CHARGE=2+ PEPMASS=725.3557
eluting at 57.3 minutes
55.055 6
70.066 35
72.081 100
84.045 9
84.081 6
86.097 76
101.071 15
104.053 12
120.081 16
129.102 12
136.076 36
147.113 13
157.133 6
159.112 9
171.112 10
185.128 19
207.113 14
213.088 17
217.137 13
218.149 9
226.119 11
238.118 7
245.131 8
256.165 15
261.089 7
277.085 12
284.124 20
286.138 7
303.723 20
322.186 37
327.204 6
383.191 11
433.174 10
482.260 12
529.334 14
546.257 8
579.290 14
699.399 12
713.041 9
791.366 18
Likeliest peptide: IGVEM(ox)IPDAADFR, 0.90
Precursor error: -0.1 ppm
Matched intensity: 60%
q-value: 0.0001
Measured neutral mass: 1448.697 Da
Identified fragments: y2 = 322.186, y5 = 579.290, y7 = 791.366, b2 = 171.112, b5 = 546.257, b5-CH4SO = 482.260, internal PD = 213.088, internal EM(ox) = 277.085, internal PDA = 284.124, internal GVE = 286.138, internal GVEM(ox) = 433.174, imm. P = 70.066, imm. V = 72.081, imm. E-H2O = 84.045, imm. L/I = 86.097, imm. M = 104.053, imm. F = 120.081

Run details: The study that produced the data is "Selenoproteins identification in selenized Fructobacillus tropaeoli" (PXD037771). The biological material was derived from Fructobacillus tropaeoli. The digest was prepared with trypsin. Fragmentation by HCD; spectra measured on Q Exactive HF.